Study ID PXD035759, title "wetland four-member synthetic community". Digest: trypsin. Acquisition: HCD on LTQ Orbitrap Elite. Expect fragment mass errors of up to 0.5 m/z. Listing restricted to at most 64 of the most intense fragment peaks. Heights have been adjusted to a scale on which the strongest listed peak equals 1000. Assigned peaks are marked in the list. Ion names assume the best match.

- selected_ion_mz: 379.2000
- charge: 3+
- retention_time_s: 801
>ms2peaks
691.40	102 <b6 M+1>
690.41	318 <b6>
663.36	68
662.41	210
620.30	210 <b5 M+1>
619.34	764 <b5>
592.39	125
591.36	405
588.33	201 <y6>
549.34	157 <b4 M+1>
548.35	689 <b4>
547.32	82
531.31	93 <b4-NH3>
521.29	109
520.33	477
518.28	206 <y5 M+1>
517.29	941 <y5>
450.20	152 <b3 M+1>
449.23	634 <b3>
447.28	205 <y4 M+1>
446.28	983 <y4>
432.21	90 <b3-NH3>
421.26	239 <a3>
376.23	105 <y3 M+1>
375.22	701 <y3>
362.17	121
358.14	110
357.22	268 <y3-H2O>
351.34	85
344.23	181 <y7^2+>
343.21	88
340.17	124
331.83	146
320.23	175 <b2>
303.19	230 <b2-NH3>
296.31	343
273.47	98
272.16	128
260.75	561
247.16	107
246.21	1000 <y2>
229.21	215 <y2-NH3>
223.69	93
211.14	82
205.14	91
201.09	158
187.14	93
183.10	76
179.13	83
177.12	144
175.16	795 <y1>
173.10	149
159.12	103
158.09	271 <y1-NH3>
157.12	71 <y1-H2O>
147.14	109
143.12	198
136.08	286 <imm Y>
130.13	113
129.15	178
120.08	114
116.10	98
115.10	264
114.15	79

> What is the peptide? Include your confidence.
{"YREVAAAEAR": 0.99}

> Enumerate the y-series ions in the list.
y1, y2, y3, y4, y5, y6 and y7.

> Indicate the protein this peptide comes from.
Band 7 protein (Ccel_1382, B8I1D8, Ruminiclostridium cellulolyticum), residues 330 to 339.

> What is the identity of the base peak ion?
The signal at m/z 246.21 corresponds to y2, namely the last 2 residues (AR), charge 1+.